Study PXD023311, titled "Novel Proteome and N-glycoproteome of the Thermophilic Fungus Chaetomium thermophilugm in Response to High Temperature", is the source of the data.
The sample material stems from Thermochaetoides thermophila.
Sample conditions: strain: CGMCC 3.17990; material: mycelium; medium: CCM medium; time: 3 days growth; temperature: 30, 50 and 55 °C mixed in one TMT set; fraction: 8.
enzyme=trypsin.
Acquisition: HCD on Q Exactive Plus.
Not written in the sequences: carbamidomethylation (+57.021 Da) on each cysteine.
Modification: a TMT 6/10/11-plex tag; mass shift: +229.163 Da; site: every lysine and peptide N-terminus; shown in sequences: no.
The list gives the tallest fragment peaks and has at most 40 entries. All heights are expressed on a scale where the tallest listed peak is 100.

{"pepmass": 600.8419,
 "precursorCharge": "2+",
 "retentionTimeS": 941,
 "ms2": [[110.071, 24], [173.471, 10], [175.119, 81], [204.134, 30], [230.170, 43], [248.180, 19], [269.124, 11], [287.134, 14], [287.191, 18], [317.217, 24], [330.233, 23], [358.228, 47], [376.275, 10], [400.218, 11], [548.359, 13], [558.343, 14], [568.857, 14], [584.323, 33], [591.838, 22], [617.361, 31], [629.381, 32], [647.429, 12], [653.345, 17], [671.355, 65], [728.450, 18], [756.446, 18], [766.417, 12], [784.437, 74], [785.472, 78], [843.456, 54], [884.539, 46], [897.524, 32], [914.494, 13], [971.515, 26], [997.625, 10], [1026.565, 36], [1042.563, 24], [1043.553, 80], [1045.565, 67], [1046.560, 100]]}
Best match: GAPESIIER (99%)
PTMs: only the fixed ones; Formula: C49[13C]4H90N13[15N]O17; Theoretical neutral mass: 1199.6713 Da; Precursor mass error: -1.7 ppm; Cleavages seen: 7 of 8; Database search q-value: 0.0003
What each peak is:
175.119 → y1
784.437 → b6
671.355 → b5
843.456 → y7
358.228 → b2
230.170 → tag ion
1026.565 → b8
584.323 → b4
897.524 → b7
617.361 → y5
330.233 → a2
591.838 → prec-H2O(2+)
756.446 → a6
287.191 → b1
653.345 → b5-H2O
287.134 → y2-NH3
914.494 → y8
400.218 → y3-NH3